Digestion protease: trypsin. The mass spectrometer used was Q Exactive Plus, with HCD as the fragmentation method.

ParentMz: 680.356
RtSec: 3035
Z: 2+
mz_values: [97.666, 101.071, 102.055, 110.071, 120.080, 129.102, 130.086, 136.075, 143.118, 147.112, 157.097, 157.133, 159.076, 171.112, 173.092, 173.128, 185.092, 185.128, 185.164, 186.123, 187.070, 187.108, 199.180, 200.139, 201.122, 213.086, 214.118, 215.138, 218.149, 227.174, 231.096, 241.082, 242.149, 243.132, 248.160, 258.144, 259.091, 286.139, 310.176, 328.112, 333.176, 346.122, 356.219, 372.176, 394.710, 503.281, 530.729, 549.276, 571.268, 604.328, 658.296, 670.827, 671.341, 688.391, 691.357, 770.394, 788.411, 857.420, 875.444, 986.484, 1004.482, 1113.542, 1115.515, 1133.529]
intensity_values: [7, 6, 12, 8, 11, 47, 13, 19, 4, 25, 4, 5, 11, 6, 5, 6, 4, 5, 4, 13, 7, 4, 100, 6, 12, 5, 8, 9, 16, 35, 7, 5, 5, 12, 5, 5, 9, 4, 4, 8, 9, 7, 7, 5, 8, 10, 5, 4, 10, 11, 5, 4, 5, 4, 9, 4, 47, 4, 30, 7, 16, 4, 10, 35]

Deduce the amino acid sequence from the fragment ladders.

Neutral mass 1358.697 Da (precursor m/z 680.356, 2+).

Start at 19.018 (water plus a proton) and follow the y series from the C-terminus:
y1 147.112: +128.094 = K
y2 218.149: +71.037 = A
y3 333.176: +115.027 = D
y5 503.281: +170.105 = a gap that may be A + V, or G + L/I (this step gives no order)
y6 604.328: +101.047 = T
y7 691.357: +87.029 = S
y8 788.411: +97.054 = P
y9 875.444: +87.033 = S
y10 1004.482: +129.038 = E
y11 1133.529: +129.047 = E
How far from the last y ion to MH+? 226.18 = maybe L/I + L/I

b ladder, read from the N-terminal end, beginning with a proton (1.007):
b2 227.174: +226.167 = maybe L/I + L/I
b3 356.219: +129.045 = E
b? 857.420: +501.201 = an unassigned stretch

Result: <gap 226.167>EESPST<gap 170.105>DAK, incomplete where a mass is shown.

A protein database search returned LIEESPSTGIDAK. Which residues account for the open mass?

LI accounts for the 226.167 gap (calc. 226.168).
GI accounts for the 170.105 gap (calc. 170.106).
Peptide mass: 1358.693 Da (calculated).

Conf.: firm, 99%
What each peak is: a2 = 199.18, y1-H2O = 129.10, y8 = 788.41, y11 = 1133.53, b2 = 227.17, y9 = 875.44, y1 = 147.11, y10 = 1004.48, y2 = 218.15, y1-NH3 = 130.09, immonium E = 102.06, int. IE = 243.13, y2-NH3 = 201.12, y6 = 604.33, int. TG = 159.08, y11-H2O = 1115.52, y5 = 503.28, int. PSTGID = 571.27, y3 = 333.18, int. IE-CO = 215.14, int. EE = 259.09, y7 = 691.36, int. EES-H2O = 328.11, y8²⁺ = 394.71, y10-H2O = 986.48, b3 = 356.22, int. EES = 346.12, int. DA = 187.07, int. EE-CO = 231.10, y2-H2O = 200.14, int. GI = 171.11, int. IEE = 372.18, int. EE-H2O = 241.08, precursor-H2O²⁺ = 671.34, int. SP = 185.09, b8 = 857.42, int. SP-CO = 157.10, int. PST = 286.14, y8-H2O = 770.39, int. GI-CO = 143.12